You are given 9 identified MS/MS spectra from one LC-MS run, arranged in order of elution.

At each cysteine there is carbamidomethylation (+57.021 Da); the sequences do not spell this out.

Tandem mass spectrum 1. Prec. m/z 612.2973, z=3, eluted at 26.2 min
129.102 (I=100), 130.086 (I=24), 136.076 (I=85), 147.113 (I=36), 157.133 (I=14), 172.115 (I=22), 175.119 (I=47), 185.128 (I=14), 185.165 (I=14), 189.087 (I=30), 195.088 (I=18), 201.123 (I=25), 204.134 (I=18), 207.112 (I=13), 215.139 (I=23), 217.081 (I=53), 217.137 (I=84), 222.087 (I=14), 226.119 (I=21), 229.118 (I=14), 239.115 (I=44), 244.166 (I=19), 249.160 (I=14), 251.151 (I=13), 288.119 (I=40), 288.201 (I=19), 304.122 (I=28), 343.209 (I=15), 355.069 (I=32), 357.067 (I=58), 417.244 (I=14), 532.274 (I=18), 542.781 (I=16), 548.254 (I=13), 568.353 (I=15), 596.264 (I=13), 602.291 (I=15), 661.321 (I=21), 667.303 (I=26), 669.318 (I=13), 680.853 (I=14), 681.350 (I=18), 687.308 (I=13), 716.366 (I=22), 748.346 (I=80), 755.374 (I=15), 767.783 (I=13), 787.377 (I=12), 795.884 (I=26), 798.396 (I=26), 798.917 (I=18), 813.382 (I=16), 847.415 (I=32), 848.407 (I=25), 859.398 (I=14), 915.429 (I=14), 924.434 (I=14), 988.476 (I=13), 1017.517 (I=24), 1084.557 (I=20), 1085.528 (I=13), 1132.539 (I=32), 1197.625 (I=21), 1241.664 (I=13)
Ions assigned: y1 +R = 175.119, y2 +L = 288.201, y3 +E = 417.244, y4 +D = 532.274, y5 +E = 661.321, y6 +S = 748.346, y7 +V = 847.415, y9 +GL = 1017.517, y10 +D = 1132.539, y14^2 = 795.884, b9 = 988.476, y14-17^2 = 787.377, a2 = 217.137
Top hit: MIDTNKDGLVSEDELR
How sure: 0.99
Measured neutral mass: 1833.870 Da

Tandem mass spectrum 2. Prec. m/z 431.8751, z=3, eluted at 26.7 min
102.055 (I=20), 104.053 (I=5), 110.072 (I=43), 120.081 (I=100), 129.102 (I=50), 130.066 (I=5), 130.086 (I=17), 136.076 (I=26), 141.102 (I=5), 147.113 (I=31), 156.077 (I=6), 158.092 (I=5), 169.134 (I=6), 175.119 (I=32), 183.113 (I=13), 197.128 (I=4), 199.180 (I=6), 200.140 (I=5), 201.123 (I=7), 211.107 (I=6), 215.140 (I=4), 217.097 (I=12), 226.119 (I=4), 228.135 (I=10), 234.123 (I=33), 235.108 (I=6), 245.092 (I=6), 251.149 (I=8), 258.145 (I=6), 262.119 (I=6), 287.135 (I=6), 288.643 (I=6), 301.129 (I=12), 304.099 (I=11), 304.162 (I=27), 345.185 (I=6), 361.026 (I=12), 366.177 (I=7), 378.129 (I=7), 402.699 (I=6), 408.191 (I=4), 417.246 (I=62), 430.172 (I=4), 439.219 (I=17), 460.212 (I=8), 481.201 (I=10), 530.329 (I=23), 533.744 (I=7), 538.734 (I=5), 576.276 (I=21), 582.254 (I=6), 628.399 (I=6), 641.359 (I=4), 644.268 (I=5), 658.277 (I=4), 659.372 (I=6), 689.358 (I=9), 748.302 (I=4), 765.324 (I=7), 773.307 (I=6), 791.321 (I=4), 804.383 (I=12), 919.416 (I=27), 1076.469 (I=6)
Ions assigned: y1 +K = 147.113, y3 +YE = 439.219, y4 +H = 576.276, y4^2 = 288.643, y5 +I = 689.358, y5^2 = 345.185, y6 +D = 804.383, y6^2 = 402.699, y7 +D = 919.416, y7^2 = 460.212, y8^2 +F = 533.744, b2 +IN = 228.135, y1-18 = 129.102, y1-17 = 130.086, y2-18 = 258.145, y9-17^2 = 582.254, b2-17 = 211.107, a2 = 200.140, NF-28 internal = 234.123, IH internal = 251.149, NF internal = 262.119, HY internal = 301.129, DIH internal = 366.177, FDD internal = 378.129, HYE internal = 430.172, DDIH internal = 481.201, immonium E = 102.055, immonium H = 110.072, immonium F = 120.081, immonium Y = 136.076
Top hit: INFDDIHYEK
How sure: 0.99
Protein: Uncharacterized protein (PMEA_00032719, A0AAU9XZF1)
Location: 181-190
Measured neutral mass: 1292.603 Da

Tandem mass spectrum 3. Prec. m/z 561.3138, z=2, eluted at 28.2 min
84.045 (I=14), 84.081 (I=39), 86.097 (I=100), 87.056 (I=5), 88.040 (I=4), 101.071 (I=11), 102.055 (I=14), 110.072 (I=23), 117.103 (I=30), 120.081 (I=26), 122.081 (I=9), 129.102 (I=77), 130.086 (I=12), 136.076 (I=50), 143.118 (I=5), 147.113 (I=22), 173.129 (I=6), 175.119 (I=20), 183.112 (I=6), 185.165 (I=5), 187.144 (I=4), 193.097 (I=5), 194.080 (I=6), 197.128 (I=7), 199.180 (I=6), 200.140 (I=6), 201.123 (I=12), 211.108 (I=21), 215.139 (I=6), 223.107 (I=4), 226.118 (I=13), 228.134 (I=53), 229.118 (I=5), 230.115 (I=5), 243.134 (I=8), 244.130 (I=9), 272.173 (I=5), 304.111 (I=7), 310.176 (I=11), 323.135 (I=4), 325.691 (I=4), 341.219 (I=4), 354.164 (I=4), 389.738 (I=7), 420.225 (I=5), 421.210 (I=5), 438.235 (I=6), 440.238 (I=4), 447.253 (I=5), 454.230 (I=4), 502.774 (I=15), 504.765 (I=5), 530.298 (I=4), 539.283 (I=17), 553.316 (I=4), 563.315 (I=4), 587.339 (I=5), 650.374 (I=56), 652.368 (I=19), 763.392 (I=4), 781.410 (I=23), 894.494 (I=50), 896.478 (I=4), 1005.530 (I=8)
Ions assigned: y1 +K = 147.113, y2 +Y = 310.176, y3 +Q = 438.235, y4 +T = 539.283, y5 +L = 652.368, y6 +E = 781.410, y7 +L = 894.494, b2 +VQ = 228.134, b3 +L = 341.219, y1-18 = 129.102, y1-17 = 130.086, y3-18 = 420.225, y3-17 = 421.210, y6-18 = 763.392, y8-17 = 1005.530, y8-18^2 = 502.774, b2-17 = 211.108, a2 = 200.140, LT-28 internal = 187.144, LT-18 internal = 197.128, LT internal = 215.139, TQ internal = 230.115, LE internal = 243.134, immonium E-18 = 84.045, immonium K-17 = 84.081, immonium L/I = 86.097, immonium Q = 101.071, immonium E = 102.055, immonium Y = 136.076
Top hit: VQLELTQYK
How sure: 0.99
Protein: Myosin motor domain-containing protein (pdam_00004233, A0A3M6UH47)
Location: 1547-1555
Measured neutral mass: 1120.613 Da

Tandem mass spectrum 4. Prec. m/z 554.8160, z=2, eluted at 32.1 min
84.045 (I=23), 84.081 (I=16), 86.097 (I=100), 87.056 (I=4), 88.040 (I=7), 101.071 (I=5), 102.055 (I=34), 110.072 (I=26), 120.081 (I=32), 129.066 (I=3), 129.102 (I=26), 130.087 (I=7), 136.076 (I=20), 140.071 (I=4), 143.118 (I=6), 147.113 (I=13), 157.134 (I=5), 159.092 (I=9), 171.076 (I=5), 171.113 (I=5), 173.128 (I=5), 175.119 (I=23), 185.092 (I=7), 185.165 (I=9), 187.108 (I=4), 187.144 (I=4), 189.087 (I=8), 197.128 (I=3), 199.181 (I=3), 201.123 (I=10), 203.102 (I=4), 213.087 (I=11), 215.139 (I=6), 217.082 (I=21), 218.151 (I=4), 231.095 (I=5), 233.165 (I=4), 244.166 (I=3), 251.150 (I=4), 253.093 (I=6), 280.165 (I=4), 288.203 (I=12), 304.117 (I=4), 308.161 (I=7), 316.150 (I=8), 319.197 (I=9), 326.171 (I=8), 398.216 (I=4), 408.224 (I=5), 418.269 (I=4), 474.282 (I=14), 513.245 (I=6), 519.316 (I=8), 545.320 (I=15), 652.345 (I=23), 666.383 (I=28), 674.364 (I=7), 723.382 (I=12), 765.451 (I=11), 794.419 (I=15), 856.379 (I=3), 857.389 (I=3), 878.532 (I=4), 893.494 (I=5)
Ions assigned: y1 +K = 147.113, y2 +A = 218.151, y3 +T = 319.197, y4 +V = 418.269, y5 +T = 519.316, y6 +F = 666.383, y7 +V = 765.451, y8 +L = 878.532, b2 +ET = 231.095, y1-18 = 129.102, y1-17 = 130.087, y2-17 = 201.123, y5-18^2 = 251.150, b2-18 = 213.087, b3-18 = 326.171, a1 = 102.055, a2 = 203.102, TL-28 internal = 187.144, TL-18 internal = 197.128, TL internal = 215.139, immonium E-18 = 84.045, immonium K-17 = 84.081, immonium L/I = 86.097, immonium F = 120.081
Top hit: ETLVFTVTAK
How sure: 0.99
Protein: Uncharacterized protein (PMEA_00028557, A0AAU9VZM7)
Location: 1013-1022
Measured neutral mass: 1107.617 Da
Probable second peptide in the scan: FLHDVEDEEAWIR, 3+, precursor 553.60. Ions: y1 = 175.119, y2 = 288.203, b3 = 398.216, y3 = 474.282, b4 = 513.245, y4 = 545.320, y5 = 674.364, b7 = 856.379

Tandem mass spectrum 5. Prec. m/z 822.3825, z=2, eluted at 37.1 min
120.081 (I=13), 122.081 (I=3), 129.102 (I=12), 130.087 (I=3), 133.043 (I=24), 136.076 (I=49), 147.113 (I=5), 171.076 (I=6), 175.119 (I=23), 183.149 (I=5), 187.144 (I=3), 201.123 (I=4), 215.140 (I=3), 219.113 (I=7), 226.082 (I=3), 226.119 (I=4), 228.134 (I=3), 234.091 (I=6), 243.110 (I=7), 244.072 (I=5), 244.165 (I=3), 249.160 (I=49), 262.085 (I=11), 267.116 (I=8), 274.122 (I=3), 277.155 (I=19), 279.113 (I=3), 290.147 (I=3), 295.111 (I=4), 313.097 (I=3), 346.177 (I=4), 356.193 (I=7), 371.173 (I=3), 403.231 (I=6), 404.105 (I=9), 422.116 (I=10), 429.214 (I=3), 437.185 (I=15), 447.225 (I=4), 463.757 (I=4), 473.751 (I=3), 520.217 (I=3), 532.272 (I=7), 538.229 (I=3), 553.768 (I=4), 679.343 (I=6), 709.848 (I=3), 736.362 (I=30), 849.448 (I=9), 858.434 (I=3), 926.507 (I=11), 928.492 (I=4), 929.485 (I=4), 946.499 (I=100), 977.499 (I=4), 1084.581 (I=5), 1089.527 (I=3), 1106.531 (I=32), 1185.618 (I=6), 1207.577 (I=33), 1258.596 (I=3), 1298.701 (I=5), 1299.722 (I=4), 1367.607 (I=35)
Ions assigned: y1 +R = 175.119, y2 +D = 290.147, y3 +L = 403.231, y4 +E = 532.272, y5 +F = 679.343, y6 +G = 736.362, y7 +I = 849.448, y8 +P = 946.499, y8^2 = 473.751, y9 +C = 1106.531, y9^2 = 553.768, y10 +T = 1207.577, y11 +C = 1367.607, b2 +YI = 277.155, b3 +C = 437.185, b4 +T = 538.229, y8-18 = 928.492, b4-18 = 520.217, a2 = 249.160, CT-28 internal = 234.091, CT internal = 262.085, IC internal = 274.122, CPI internal = 371.173, CTC-18 internal = 404.105, CTC internal = 422.116, IGFE internal = 447.225, immonium F = 120.081, immonium C(cam) = 133.043, immonium Y = 136.076
Top hit: YICTCPIGFELDR
How sure: 0.99
Measured neutral mass: 1642.750 Da

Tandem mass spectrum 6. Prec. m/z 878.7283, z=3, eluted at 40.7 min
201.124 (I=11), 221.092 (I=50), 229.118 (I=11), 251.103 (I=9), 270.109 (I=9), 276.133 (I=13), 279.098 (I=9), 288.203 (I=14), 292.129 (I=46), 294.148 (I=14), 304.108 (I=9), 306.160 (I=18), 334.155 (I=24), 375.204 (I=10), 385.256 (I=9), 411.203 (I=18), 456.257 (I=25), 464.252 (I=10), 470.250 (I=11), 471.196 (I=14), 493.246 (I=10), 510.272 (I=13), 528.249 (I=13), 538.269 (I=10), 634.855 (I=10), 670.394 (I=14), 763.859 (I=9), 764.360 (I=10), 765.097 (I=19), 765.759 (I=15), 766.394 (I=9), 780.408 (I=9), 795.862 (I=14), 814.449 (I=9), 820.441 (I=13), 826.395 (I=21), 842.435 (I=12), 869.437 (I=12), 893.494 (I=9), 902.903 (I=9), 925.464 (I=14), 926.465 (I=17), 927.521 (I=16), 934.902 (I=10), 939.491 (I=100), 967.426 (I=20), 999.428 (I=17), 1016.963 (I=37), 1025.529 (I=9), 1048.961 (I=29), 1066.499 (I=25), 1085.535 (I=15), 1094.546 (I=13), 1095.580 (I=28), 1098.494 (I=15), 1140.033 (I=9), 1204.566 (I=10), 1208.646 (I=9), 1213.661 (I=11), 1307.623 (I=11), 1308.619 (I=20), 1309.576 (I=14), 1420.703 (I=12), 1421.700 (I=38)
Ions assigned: y2 +M(+15.99)K = 294.148, y4 +SF = 528.249, y13^2 = 795.862, y15^2 +YD = 934.902, y16^2 +E = 999.428, y17^2 +V = 1048.961, y18^2 +V = 1098.494, b2 +YG = 221.092, b3 +A = 292.129, b5 +FV = 538.269, y4-64 = 464.252, y13-64^2 = 763.859, y15-64^2 = 902.903, y16-64^2 = 967.426, y17-64^2 = 1016.963, y18-64^2 = 1066.499, a5 = 510.272, GAF internal = 276.133, GAFV internal = 375.204, y13-64^2+i = 764.360
Top hit: YGAFVVEYDGDRTEEDFLSFM(+15.99)K
How sure: 0.90
Measured neutral mass: 2633.163 Da

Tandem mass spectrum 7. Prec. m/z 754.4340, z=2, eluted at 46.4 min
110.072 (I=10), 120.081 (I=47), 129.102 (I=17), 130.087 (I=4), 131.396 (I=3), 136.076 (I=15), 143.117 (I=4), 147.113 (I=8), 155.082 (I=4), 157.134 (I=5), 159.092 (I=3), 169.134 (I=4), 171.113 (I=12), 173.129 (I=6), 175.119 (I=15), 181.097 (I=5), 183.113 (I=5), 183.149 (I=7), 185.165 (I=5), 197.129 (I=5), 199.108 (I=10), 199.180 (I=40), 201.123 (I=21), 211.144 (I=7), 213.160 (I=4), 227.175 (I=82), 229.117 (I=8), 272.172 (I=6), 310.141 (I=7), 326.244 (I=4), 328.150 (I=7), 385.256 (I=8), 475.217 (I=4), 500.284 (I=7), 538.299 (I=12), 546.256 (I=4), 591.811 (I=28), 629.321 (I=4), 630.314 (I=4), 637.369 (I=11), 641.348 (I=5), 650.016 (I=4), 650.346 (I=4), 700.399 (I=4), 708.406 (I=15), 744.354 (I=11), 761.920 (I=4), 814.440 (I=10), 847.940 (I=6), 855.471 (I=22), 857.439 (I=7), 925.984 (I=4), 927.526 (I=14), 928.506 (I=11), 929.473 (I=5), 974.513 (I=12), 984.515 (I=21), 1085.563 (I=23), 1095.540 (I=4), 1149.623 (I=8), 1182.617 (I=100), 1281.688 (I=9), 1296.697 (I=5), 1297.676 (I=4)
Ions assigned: y1 +R = 175.119, y4 +SLY = 538.299, y5 +V = 637.369, y6 +A = 708.406, y7 +F = 855.471, y8 +E = 984.515, y9 +T = 1085.563, y10 +P = 1182.617, y10^2 = 591.811, y11 +V = 1281.688, y11^2 = 641.348, b2 +LL = 227.175, b3 +V = 326.244, a2 = 199.180, AV-28 internal = 143.117, VP-28 internal = 169.134, AV internal = 171.113, SL-28 internal = 173.129, PT-18 internal = 181.097, SL-18 internal = 183.113, LV-28 internal = 185.165, VP internal = 197.129, PT internal = 199.108, SL internal = 201.123, LV internal = 213.160, PTE-18 internal = 310.141, PTE internal = 328.150, PTEF internal = 475.217, PTEFA internal = 546.256, immonium F = 120.081, immonium Y = 136.076
Top hit: LLVPTEFAVSLYR
How sure: 0.90
Measured neutral mass: 1506.853 Da

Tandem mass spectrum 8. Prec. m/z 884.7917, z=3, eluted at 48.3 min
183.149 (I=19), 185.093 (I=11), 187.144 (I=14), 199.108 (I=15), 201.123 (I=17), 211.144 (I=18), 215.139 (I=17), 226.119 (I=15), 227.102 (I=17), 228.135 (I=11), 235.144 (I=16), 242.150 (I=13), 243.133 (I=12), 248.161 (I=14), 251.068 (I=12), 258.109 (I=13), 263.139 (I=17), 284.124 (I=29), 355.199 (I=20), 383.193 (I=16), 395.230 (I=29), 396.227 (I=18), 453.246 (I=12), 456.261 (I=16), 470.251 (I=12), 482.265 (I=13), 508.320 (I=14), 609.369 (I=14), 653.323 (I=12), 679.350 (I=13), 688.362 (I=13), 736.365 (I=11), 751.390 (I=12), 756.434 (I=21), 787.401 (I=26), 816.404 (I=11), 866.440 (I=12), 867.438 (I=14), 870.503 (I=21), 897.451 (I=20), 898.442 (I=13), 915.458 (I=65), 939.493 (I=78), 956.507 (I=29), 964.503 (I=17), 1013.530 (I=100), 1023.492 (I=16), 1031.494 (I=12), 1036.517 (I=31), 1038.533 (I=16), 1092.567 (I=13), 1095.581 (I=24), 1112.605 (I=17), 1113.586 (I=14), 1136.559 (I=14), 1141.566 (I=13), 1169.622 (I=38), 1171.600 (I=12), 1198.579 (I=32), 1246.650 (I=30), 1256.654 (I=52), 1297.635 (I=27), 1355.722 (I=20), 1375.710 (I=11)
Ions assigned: y2 +TK = 248.161, y3 +F = 395.230, y4 +I = 508.320, y5 +T = 609.369, y6 +F = 756.434, y8 +AE = 956.507, y9 +G = 1013.530, y10 +V = 1112.605, y11 +G = 1169.622, y12 +S = 1256.654, y13 +V = 1355.722, y22^2 = 1095.581, b2 +VY = 263.139, b8 = 787.401, b9 +Q = 915.458, b11 +PE = 1141.566, b12 +G = 1198.579, b13 +V = 1297.635, y8-17 = 939.493, y8-17^2 = 470.251, b9-18 = 897.451, b9-17 = 898.442, a2 = 235.144, TI-28 internal = 187.144, PE-28 internal = 199.108, TI internal = 215.139, QP internal = 226.119, PE internal = 227.102, VGA internal = 228.135, LQ internal = 242.150, AEG internal = 258.109, EGP internal = 284.124, PEGV internal = 383.193, PGLQ internal = 396.227, PEGVV internal = 482.265
Top hit: VYAEGPGLQPEGVVSGVGAEFTIFTK
How sure: 0.99
Protein: Calponin-homology (CH) domain-containing protein (PMEA_00004799, A0AAU9WHX4)
Location: 831-856
Measured neutral mass: 2651.353 Da

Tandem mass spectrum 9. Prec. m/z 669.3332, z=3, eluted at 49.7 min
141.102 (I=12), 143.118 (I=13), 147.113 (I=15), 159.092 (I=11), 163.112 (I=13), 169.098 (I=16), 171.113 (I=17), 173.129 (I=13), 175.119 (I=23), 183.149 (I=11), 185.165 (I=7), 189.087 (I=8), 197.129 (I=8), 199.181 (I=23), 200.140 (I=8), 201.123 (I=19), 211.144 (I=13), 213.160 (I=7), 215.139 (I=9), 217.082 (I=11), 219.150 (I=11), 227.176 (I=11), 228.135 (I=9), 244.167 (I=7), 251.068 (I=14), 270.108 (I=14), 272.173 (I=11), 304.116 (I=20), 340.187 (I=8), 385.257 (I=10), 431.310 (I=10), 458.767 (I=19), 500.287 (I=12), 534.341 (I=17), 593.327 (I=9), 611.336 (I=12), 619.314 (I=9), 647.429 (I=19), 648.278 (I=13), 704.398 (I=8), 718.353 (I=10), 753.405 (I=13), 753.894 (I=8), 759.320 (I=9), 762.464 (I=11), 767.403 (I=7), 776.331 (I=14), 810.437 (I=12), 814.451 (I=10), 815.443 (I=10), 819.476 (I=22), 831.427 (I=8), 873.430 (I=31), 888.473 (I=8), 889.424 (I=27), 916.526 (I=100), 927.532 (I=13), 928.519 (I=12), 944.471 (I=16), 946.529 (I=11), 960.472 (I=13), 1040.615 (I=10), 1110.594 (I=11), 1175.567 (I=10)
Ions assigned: y1 +K = 147.113, y6 = 648.278, y7 +Q = 776.331, y8 +L = 889.424, y9 +A = 960.472, y11 +NT = 1175.567, b2 +VA = 171.113, b6 = 718.353, b7 +I = 831.427, y2-18 = 200.140, y2-17 = 201.123, y7-17 = 759.320, a2 = 143.118, immonium W = 159.092
Top hit: VAFVDWINTALQDDAEAK
How sure: 0.90
Protein: Fimbrin (PMEA_00001277, A0AAU9VJ21)
Location: 667-684
Measured neutral mass: 2004.978 Da

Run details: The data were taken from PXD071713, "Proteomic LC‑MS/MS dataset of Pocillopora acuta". The sample is from Pocillopora acuta. Recorded for this sample: material: whole larvae (pool of 10); time: stage 4 settler. The protease used was trypsin. Precursors were fragmented using HCD; instrument: Q Exactive HF.